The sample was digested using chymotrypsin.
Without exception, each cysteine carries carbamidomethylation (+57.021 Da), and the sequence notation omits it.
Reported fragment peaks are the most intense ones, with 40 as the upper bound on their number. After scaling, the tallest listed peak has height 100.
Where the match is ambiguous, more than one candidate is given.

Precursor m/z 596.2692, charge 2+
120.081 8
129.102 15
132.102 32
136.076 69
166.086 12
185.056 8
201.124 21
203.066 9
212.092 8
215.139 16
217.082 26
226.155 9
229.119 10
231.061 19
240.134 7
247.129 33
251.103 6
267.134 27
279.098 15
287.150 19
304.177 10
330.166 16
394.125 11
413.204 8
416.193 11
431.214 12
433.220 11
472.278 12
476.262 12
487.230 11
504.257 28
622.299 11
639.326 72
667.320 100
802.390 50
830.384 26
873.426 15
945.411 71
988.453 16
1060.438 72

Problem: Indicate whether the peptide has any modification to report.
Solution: No reportable modification.

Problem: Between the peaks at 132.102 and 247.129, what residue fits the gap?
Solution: Observed 115.027, residue mass 115.027, matched to aspartate (D).

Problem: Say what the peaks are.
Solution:
y1 +L 132.10
y2 +D 247.13
b2 +FR 304.18
b3 +E 433.22
b4 +A 504.26
b5 +Y 667.32
b6 +Y 830.38
b7 +D 945.41
b8 +D 1060.44
y2-H2O 229.12
b2-NH3 287.15
b3-NH3 416.19
b4-NH3 487.23
a4 476.26
a5 639.33
a6 802.39
internal DD-CO 203.07
internal DD 231.06
internal YD-CO 251.10
internal YD 279.10
internal YDD 394.13
imm. F 120.08
imm. Y 136.08

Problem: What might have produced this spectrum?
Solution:
1) FREAYYDDL, probability 99%